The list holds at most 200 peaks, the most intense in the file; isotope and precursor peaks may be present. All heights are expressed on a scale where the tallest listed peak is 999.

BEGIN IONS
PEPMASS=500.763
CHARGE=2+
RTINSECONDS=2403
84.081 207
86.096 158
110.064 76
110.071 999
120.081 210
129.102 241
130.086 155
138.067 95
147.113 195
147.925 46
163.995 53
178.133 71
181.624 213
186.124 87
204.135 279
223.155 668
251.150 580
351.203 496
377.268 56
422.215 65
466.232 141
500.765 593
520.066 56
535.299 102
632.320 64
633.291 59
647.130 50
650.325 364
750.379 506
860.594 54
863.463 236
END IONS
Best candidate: HLGNIDFGK (confidence 0.99)
Modified residues: none | Elemental formula: C45H69N13O13 | Theoretical neutral mass: 999.5138 Da | Matched intensity: 88% | Bonds covered: 7 of 8 | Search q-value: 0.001 | Neutral mass: 999.511 Da | Specificity: one end was not made by the enzyme
Fragment matches:
147.113: y1
204.135: y2
351.203: y3
466.232: y4
750.379: y7
863.463: y8
251.150: b2
422.215: b4
535.299: b5
650.325: b6
129.102: y1-18
130.086: y1-17
186.124: y2-18
632.320: b6-18
223.155: a2
500.765: precursor(2+)
84.081: immonium K-17
86.096: immonium L/I
110.071: immonium H
120.081: immonium F

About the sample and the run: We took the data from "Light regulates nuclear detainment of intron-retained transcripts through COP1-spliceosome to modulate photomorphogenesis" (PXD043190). Sample species: Arabidopsis thaliana. Sample details: genotype: DCS1 overexpression (YFP tag); treatment: immunoprecipitation bait DCS1 (YFP tag). The protease here was trypsin. The mass spectrometer used was Orbitrap Fusion, with HCD as the fragmentation method.